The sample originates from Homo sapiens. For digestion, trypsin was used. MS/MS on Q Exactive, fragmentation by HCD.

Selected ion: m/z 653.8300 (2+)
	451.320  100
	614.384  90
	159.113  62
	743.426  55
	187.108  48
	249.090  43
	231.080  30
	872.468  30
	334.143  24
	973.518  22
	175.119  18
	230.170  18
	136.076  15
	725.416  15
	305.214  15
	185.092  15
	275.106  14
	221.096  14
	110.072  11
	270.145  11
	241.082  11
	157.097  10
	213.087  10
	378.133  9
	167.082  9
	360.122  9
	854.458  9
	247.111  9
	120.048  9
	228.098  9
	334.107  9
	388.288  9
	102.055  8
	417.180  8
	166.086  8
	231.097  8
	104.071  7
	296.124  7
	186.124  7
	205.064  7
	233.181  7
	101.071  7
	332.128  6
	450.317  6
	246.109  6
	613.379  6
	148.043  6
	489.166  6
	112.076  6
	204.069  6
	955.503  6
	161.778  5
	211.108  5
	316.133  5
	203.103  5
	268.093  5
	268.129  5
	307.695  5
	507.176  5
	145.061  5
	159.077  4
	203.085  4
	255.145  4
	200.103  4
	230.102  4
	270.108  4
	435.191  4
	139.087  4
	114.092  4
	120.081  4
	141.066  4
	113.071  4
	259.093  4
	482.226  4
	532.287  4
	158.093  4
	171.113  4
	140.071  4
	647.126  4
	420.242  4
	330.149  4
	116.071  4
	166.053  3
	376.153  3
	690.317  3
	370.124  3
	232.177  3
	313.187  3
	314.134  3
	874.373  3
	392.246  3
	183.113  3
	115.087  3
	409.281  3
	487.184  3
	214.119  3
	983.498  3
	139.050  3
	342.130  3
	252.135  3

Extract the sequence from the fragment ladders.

With a charge of 2+, the precursor at m/z 653.8300 amounts to 1305.645 Da as a neutral molecule.

y series, read from the C-terminus, starting from water plus a proton (19.018):
y1 451.320: +432.302 = K(+304.21)
y2 614.384: +163.064 = Y
y3 743.426: +129.042 = E
y4 872.468: +129.042 = E
y5 973.518: +101.050 = T
Final y -> MH+: 333.13 = a gap (could be F + W, in either order)

Reading the b ions from the N-terminus, with a proton (1.007) as the start:
b2 187.108: +186.101 = a gap (could be S + V, in either order)
b3 334.143: +147.035 = M(+15.99)
b4 435.191: +101.048 = T

What the steps support is [gap 186.101]M[+15.9949]TEEYK[+304.2071]; they leave the rest open.

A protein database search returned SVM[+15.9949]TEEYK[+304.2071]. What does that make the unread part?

186.101 Da is SV, whose residues add up to 186.100.
Calculated mass 1305.645 Da; observed 1305.645 Da.

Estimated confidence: 99%
Fragment annotation:
y1: 451.32
y2: 614.38
y3: 743.43
y4: 872.47
y5: 973.52
b2: 187.11
b3: 334.14
b4: 435.19
y3-H2O: 725.42
y4-H2O: 854.46
y5-H2O: 955.50
b3-CH4SO: 270.15
b3-H2O: 316.13
b4-H2O: 417.18
a2: 159.11
internal-TE-CO: 203.10
internal-TE-H2O: 213.09
internal-M[+15.9949]T-CO: 221.10
internal-M[+15.9949]T-H2O: 231.08
internal-TE: 231.10
internal-EE-H2O: 241.08
internal-VM[+15.9949]: 247.11
internal-M[+15.9949]T: 249.09
internal-EE: 259.09
internal-M[+15.9949]TE-H2O: 360.12
internal-M[+15.9949]TE: 378.13
internal-M[+15.9949]TEE: 507.18
imm. E: 102.06
imm. Y: 136.08
whole tag: 305.21